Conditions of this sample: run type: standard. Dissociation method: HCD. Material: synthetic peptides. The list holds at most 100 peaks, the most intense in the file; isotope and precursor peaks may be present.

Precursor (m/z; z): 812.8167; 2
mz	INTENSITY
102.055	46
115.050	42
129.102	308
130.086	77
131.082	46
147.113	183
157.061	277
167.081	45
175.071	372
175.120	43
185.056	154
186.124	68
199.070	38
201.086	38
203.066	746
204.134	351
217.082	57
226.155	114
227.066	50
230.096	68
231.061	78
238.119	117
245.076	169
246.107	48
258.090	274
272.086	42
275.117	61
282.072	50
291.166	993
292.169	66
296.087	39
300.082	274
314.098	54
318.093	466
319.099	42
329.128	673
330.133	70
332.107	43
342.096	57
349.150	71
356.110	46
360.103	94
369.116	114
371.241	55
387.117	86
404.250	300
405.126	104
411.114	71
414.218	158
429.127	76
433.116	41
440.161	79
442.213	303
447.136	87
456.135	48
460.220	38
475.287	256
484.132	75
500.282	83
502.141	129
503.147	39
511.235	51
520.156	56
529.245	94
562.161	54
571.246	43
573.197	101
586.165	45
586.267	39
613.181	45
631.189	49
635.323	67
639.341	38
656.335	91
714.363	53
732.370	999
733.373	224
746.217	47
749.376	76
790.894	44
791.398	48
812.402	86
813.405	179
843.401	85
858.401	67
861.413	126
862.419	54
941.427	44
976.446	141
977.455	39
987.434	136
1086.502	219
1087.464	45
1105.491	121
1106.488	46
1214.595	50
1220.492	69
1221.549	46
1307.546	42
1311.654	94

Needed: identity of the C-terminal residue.
Lysine [K].

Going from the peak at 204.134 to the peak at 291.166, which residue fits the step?
The gap equals 87.032 and corresponds to serine (S), which has a residue mass of 87.032.

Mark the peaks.
102.055 = E immonium, 129.102 = y1-H2O+, 130.086 = y1-NH3+, 147.113 = y1+, 175.071 = a2+, 185.056 = b2-H2O+, 186.124 = y2-H2O+, 203.066 = b2+, 204.134 = y2+, 217.082 = int DE-CO, 227.066 = int DE-H2O, 230.096 = int PC(cam)-CO, 231.061 = int DD, 245.076 = int DE, 258.090 = int PC(cam), 291.166 = y3+, 292.169 = y3+ 13C, 300.082 = b3-H2O+, 314.098 = int SDE-H2O, 318.093 = b3+, 319.099 = b3+ 13C, 329.128 = int PC(cam)A, 330.133 = int PC(cam)A 13C, 332.107 = int SDE, 342.096 = int DED-H2O, 360.103 = int DED, 387.117 = b4-H2O+, 404.250 = y4+, 405.126 = b4+, 442.213 = int PC(cam)AI, 447.136 = int DSDE, 475.287 = y5+, 502.141 = b5-H2O+, 503.147 = b5-H2O+ 13C, 520.156 = b5+, 529.245 = int PC(cam)AIS, 586.267 = int PC(cam)AISG, 631.189 = b6-H2O+, 635.323 = y6+, 714.363 = y7-H2O+, 732.370 = y7+, 733.373 = y7+ 13C, 746.217 = b7-H2O+, 843.401 = y8-H2O+, 861.413 = y8+, 862.419 = y8+ 13C, 976.446 = y9+, 977.455 = y9+ 13C, 1087.464 = y10-H2O+, 1105.491 = y10+, 1106.488 = y10+ 13C, 1307.546 = y12+

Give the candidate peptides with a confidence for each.
1) SDDSDEDEPC(cam)AISGK 0.99

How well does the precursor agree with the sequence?
The calculated m/z is 812.8176, so the error is -1.1 ppm.

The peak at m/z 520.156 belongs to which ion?
Ion b5+ is the peak at m/z 520.156: the first 5 residues (SDDSD), charge 1+.